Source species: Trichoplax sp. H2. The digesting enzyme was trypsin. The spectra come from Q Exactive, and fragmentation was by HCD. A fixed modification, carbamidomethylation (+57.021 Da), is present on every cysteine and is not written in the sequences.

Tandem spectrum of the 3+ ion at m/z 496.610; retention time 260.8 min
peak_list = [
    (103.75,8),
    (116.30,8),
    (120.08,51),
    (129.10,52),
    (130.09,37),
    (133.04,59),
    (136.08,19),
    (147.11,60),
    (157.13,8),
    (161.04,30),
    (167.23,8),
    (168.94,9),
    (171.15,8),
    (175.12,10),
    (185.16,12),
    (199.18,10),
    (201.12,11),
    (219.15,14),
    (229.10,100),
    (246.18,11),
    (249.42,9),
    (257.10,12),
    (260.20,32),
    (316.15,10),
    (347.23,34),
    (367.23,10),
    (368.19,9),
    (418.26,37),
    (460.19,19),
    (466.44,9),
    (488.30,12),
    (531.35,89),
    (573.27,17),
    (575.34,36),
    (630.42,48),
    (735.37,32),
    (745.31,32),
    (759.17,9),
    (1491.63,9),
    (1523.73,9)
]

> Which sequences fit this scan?
M(+15.99)PSAGIGDLVLATVK
Estimated confidence: secure, 99%

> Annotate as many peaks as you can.
129.10  y1-H2O+
130.09  y1-NH3+
147.11  y1+
201.12  y4-NH3++
246.18  y2+
347.23  y3+
418.26  y4+
460.19  b5+
531.35  y5+
573.27  b6+
630.42  y6+
745.31  b8+

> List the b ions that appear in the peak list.
b5, b6 and b8.

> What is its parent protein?
Large ribosomal subunit protein uL14 (TRIADDRAFT_21629, B3RPL6, Trichoplax adhaerens), residues 48 to 62.

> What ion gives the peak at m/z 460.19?
mz=460.19; ion=b5+; description=the first 5 residues (MPSAG), charge 1+

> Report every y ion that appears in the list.
y1, y2, y3, y4, y5 and y6.